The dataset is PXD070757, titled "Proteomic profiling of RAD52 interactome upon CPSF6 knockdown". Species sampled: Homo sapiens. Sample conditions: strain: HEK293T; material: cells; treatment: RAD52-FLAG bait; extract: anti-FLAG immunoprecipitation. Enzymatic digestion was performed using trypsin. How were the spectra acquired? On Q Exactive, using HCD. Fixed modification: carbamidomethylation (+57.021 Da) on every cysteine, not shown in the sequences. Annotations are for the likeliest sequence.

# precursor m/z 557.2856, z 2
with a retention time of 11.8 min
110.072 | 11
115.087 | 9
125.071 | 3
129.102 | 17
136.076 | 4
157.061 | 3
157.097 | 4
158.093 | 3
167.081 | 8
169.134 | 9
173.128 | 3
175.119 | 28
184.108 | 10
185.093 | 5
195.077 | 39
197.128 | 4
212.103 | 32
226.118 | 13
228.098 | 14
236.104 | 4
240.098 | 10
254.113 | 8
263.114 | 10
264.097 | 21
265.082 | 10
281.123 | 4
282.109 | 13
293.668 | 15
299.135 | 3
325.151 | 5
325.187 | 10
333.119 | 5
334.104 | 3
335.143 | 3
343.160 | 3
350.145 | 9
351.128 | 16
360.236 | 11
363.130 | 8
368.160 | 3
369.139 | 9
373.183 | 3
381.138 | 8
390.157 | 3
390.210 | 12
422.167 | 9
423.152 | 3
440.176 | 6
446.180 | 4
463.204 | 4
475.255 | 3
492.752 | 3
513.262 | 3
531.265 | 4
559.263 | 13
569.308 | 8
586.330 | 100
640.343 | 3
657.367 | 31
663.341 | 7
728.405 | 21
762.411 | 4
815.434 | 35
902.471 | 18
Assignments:
| m/z | ion |
|---|---|
| 175.12 | y1 +R |
| 390.21 | y3 +QS |
| 586.33 | y5 +PV |
| 293.67 | y5++ |
| 657.37 | y6 +A |
| 728.41 | y7 +A |
| 815.43 | y8 +S |
| 902.47 | y9 +S |
| 212.10 | b2 +NP |
| 299.14 | b3 +S |
| 158.09 | y1-NH3 |
| 373.18 | y3-NH3 |
| 569.31 | y5-NH3 |
| 640.34 | y6-NH3 |
| 195.08 | b2-NH3 |
| 281.12 | b3-H2O |
| 282.11 | b3-NH3 |
| 368.16 | b4-H2O |
| 369.14 | b4-NH3 |
| 440.18 | b5-NH3 |
| 184.11 | a2 |
| 157.10 | PS-CO internal |
| 167.08 | PS-H2O internal |
| 169.13 | PV-CO internal |
| 185.09 | PS internal |
| 197.13 | PV internal |
| 325.19 | PVQ internal |
| 343.16 | PSSA internal |
Proposed peptides: {"NPSSAAPVQSR": "99%"}
Mods: none
Chemical formula: C45H76N16O17
Calculated monoisotopic mass: 1112.5574 Da
Precursor mass error: -0.7 ppm
Backbone bonds with an ion: 7 of 10
Taxon: Homo sapiens
Measured neutral mass: 1112.557 Da